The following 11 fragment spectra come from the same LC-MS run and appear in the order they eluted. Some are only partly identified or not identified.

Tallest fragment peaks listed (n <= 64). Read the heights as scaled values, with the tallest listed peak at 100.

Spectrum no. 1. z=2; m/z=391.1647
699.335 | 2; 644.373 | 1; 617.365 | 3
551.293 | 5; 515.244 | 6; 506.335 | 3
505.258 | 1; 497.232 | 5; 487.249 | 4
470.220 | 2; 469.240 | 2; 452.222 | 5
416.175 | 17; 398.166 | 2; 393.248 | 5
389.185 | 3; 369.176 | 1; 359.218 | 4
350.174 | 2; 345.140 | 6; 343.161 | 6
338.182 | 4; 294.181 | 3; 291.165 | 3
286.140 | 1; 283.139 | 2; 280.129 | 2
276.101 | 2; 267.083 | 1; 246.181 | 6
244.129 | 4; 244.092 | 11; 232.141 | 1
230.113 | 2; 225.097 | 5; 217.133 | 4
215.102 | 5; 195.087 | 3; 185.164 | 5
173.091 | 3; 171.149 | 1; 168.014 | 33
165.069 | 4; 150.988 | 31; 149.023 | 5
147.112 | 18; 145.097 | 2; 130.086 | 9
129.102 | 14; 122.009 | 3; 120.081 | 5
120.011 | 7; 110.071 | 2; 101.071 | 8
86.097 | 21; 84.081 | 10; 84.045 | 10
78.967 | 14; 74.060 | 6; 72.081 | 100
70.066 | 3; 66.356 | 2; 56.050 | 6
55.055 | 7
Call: ATQDVVC(+45.99)
Confidence: 0.90
Calculated monoisotopic mass: 780.3146 Da
Explained intensity: 44%
Protein's organism: Saccharomyces cerevisiae
Measured neutral mass: 780.315 Da
Peak annotations: imm V 72.081, imm T 74.060, imm Q-NH3 84.045, imm Q 101.071, a2 145.097, y1 168.014, b2 173.091, y2 267.083, b3-H2O 283.139, int(QDV) 343.161, int(TQD) 345.140, b4-H2O 398.166, b4 416.175, a5 487.249, b5-H2O 497.232, b5 515.244

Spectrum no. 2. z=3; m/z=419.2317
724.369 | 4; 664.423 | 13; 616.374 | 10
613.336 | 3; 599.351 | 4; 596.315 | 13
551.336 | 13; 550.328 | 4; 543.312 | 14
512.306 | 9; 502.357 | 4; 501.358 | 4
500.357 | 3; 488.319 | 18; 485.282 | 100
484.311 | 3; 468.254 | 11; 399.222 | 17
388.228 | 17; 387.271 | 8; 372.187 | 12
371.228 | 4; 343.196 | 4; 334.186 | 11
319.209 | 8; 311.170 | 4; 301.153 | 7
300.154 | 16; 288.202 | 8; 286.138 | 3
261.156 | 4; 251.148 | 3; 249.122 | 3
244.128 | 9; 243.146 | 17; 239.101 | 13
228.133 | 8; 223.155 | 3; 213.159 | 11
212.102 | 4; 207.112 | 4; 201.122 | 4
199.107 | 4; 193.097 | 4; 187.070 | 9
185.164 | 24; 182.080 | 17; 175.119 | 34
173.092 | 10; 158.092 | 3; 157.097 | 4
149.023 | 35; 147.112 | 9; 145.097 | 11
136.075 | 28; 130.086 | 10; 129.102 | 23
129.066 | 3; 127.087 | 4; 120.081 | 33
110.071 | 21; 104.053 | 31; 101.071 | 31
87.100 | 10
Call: IVGELMQPGGVR
Confidence: 0.99
Calculated monoisotopic mass: 1254.6754 Da
Explained intensity: 45%
Protein's organism: Saccharomyces cerevisiae
Measured neutral mass: 1254.673 Da
Peak annotations: imm Q 101.071, imm M 104.053, y1-NH3 158.092, y1 175.119, a2 185.164, int(PGG) 212.102, b2 213.159, y5²⁺ 243.146, int(VGE) 286.138, int(GEL) 300.154, int(PGGV) 311.170, a4 371.228, y4 388.228, b4 399.222, y5-NH3 468.254, a5 484.311, y5 485.282, b5 512.306, y6-NH3 596.315, y6 613.336

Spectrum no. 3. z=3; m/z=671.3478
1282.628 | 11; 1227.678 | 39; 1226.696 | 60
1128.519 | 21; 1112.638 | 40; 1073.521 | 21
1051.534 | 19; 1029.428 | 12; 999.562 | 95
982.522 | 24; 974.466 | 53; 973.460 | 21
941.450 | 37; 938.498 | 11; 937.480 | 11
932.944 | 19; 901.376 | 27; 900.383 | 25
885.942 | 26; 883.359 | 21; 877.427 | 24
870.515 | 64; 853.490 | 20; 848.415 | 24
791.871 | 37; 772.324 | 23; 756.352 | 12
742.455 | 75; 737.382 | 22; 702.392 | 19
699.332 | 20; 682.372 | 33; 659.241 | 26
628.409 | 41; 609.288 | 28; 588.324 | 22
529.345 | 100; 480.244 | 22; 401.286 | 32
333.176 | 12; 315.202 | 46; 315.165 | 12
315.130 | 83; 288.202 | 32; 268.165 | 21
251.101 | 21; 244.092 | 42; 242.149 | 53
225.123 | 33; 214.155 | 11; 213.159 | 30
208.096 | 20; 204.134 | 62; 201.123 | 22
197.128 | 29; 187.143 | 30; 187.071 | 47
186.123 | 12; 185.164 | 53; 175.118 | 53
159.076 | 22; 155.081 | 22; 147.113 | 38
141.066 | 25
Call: IQDYEHNIEQNVQILR
Confidence: 0.99
Calculated monoisotopic mass: 2011.0123 Da
Explained intensity: 45%
Protein's organism: Saccharomyces cerevisiae
Measured neutral mass: 2011.022 Da
Peak annotations: y1 175.118, a2 214.155, b2-NH3 225.123, b2 242.149, int(QD) 244.092, y2 288.202, y3 401.286, y4 529.345, y5 628.409, y11²⁺ 682.372, y6 742.455, y7-NH3 853.490, y7 870.515, y14-NH3²⁺ 877.427, b7-NH3 883.359, y14²⁺ 885.942, b7 900.383, y15-NH3²⁺ 941.450, y8-NH3 982.522, y8 999.562, y9 1112.638, y10 1226.696
Likely interfering peptide: ADQLANDTENSIKEFEGK (3+), giving y1 147.113, b2 187.071, y2 204.134, b3 315.130, y3 333.176, y4 480.244, y5 609.288, y6 737.382, y9 1051.534

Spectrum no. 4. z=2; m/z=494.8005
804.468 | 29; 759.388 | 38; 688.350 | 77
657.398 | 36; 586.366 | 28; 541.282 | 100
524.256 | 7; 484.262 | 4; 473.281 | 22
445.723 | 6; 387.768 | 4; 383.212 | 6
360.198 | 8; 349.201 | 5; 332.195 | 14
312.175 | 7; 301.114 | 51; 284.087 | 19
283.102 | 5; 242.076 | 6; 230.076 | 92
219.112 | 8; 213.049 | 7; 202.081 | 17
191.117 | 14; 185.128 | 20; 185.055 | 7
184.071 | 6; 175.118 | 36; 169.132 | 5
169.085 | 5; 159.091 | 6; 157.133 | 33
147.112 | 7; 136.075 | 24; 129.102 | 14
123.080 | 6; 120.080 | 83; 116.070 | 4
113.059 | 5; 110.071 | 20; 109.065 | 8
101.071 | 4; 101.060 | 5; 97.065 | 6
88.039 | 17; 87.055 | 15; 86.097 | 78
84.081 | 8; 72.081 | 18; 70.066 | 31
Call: ALFALLNAR
Confidence: 0.99
Calculated monoisotopic mass: 987.5866 Da
Explained intensity: 37%
Protein's organism: Saccharomyces cerevisiae
Measured neutral mass: 987.586 Da
Peak annotations: imm L/I 86.097, imm N 87.055, imm F 120.080, a2 157.133, y1 175.118, b2 185.128, b3 332.195, y3 360.198, y4 473.281, y5 586.366, y6 657.398, y7 804.468

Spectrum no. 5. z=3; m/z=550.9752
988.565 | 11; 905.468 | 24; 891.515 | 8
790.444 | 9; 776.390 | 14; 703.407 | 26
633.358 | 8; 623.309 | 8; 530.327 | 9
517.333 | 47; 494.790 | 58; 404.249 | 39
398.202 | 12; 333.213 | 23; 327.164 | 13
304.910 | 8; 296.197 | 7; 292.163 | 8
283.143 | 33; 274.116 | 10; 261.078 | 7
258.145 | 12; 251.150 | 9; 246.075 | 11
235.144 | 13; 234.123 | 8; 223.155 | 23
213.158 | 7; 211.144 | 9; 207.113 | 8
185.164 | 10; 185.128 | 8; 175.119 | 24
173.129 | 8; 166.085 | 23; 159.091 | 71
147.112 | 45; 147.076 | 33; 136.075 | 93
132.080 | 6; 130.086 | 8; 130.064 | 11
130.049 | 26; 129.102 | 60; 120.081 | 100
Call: VYKELIDSWIASVK
Confidence: 0.99
Calculated monoisotopic mass: 1649.9029 Da
Explained intensity: 50%
Protein's organism: Saccharomyces cerevisiae
Measured neutral mass: 1649.904 Da
Peak annotations: y1-H2O 129.102, y1-NH3 130.086, imm Y 136.075, y1 147.112, imm W 159.091, int(IA) 185.128, a2 235.144, int(KE) 258.145, int(SW) 274.116, int(YK) 292.163, y3 333.213, y4 404.249, y5 517.333, b5 633.358, y6 703.407, y7 790.444, y8 905.468

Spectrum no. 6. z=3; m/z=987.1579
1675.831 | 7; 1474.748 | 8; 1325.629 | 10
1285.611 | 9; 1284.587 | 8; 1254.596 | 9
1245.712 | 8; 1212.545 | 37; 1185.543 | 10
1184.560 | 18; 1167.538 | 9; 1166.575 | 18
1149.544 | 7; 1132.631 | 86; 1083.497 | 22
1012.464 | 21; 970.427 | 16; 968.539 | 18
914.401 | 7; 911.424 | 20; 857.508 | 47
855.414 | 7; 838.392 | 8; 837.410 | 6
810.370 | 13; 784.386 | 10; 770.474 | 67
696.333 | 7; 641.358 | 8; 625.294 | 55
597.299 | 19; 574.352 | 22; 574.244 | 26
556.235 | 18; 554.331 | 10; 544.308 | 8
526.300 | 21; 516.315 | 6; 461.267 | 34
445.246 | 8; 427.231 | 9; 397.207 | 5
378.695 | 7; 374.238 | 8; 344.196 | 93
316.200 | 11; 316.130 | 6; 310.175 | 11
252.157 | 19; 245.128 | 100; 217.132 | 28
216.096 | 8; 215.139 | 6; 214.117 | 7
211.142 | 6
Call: TPSSSNPLADSQVNSDNIFQSPVLSNLK
Confidence: 0.90
Calculated monoisotopic mass: 2958.4571 Da
Explained intensity: 37%
Protein's organism: Saccharomyces cerevisiae
Measured neutral mass: 2958.452 Da
Peak annotations: y3 374.238, int(PLAD) 397.207, y4 461.267, b6-H2O 556.235, b6 574.244, y5 574.352, y7 770.474, b8 784.386, b9-H2O 837.410, b9-NH3 838.392, b9 855.414, y8 857.508, y9-NH3 968.539, y10 1132.631, b12-H2O 1167.538, b12 1185.543, y11 1245.712, b13 1284.587

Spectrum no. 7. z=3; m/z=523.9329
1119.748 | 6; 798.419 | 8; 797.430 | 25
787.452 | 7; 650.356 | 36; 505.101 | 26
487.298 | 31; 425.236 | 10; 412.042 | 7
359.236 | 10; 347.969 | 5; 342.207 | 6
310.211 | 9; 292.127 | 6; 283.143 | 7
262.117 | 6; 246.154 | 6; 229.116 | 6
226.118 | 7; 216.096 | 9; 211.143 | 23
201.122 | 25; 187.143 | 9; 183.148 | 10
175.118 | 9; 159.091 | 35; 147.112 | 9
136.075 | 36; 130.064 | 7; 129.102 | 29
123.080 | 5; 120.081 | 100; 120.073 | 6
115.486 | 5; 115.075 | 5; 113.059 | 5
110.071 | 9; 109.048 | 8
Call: NTGSVAGWFYQLAR
Confidence: 0.99
Calculated monoisotopic mass: 1568.7736 Da
Explained intensity: 55%
Protein's organism: Saccharomyces cerevisiae
Measured neutral mass: 1568.777 Da
Peak annotations: imm F 120.081, imm Y 136.075, imm W 159.091, y1 175.118, b2 216.096, y2 246.154, int(YQ) 292.127, y3-NH3 342.207, y3 359.236, y4 487.298, y5 650.356, y6 797.430

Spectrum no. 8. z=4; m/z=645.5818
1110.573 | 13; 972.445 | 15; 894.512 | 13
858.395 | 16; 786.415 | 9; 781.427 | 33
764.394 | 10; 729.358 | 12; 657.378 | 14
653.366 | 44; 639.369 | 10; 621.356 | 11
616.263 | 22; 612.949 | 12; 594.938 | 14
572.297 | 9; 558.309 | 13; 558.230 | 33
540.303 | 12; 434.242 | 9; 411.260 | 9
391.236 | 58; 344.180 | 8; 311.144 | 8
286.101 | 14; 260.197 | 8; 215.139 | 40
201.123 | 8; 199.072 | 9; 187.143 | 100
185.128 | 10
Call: KPM(+15.99)NEIENLEALASEIQYVMLK
Confidence: 0.90
Calculated monoisotopic mass: 2578.3023 Da
Explained intensity: 37%
Protein's organism: Saccharomyces cerevisiae
Measured neutral mass: 2578.298 Da
Peak annotations: y2 260.197, y3 391.236, y5 653.366, b6 729.358, y6-NH3 764.394, y6 781.427, b7 858.395, y7 894.512, b8 972.445, y9 1110.573

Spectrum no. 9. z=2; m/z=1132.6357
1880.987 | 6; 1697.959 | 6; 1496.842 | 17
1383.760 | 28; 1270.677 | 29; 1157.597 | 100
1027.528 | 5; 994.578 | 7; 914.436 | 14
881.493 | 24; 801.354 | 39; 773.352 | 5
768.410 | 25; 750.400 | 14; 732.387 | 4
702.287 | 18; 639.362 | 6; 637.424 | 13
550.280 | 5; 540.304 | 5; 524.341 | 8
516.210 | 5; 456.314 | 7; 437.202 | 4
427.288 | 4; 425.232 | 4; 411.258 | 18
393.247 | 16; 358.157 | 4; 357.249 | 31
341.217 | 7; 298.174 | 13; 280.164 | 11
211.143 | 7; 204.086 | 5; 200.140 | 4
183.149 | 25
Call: ELDPISLILIPGETMWVPIK
Confidence: 0.90
Calculated monoisotopic mass: 2263.2538 Da
Explained intensity: 77%
Protein's organism: Saccharomyces cerevisiae
Measured neutral mass: 2263.257 Da
Peak annotations: int(PI-CO) 183.149, int(PI) 211.143, int(PIS-H2O) 280.164, int(PIS) 298.174, y3 357.249, b3 358.157, int(PISL) 411.258, int(ISLI) 427.288, b4-H2O 437.202, y4 456.314, int(PGETM) 516.210, int(PISLI) 524.341, b5-H2O 550.280, int(PISLIL) 637.424, int(PGETMW) 702.287, b7-H2O 750.400, b7 768.410, b8 881.493, b9 994.578, y10 1157.597, y11 1270.677, y12 1383.760, y13 1496.842

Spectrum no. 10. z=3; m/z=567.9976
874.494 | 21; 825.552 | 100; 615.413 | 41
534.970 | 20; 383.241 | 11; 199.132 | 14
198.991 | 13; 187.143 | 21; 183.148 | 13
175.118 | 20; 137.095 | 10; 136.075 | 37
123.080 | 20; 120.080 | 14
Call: SSLDDFVIPLTILLR
Confidence: 0.60
Measured neutral mass: 1700.971 Da
Peak annotations: imm F 120.080, y1 175.118, y5 615.413, y7 825.552

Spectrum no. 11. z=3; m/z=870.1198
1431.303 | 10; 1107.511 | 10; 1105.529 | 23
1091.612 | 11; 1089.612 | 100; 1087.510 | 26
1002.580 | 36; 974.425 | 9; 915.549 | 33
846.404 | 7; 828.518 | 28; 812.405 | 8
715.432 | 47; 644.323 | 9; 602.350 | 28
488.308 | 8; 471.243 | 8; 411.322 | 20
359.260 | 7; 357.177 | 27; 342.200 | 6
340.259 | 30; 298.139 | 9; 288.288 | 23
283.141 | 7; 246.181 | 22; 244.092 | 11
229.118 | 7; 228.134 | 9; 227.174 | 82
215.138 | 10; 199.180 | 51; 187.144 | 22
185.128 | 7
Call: ILILDEC(+45.99)TSALDSVSSSIINEIVK
Confidence: 0.99
Calculated monoisotopic mass: 2607.3387 Da
Explained intensity: 80%
Protein's organism: Saccharomyces cerevisiae
Measured neutral mass: 2607.338 Da
Peak annotations: int(AL) 185.128, a2 199.180, b2 227.174, int(IN) 228.134, int(LD) 229.118, int(NE) 244.092, y2 246.181, b3 340.259, int(ILD) 342.200, int(INE) 357.177, y3 359.260, int(ILDE) 471.243, y4 488.308, y5 602.350, y6 715.432, y7 828.518, b7 846.404, y8 915.549, y9 1002.580, b10-H2O 1087.510, y10 1089.612, b10 1105.529

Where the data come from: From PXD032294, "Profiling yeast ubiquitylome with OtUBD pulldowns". The material is from Saccharomyces cerevisiae. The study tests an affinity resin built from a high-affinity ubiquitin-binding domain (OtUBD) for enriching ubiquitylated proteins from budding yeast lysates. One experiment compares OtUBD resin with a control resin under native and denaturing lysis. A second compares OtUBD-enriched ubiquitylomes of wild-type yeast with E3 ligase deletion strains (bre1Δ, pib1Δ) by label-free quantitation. Conditions of this sample: material: whole cell lysate, affinity pulldown eluate; medium: YPD; time: mid-exponential phase. The protease here was trypsin. Tandem mass spectra were obtained on Q Exactive.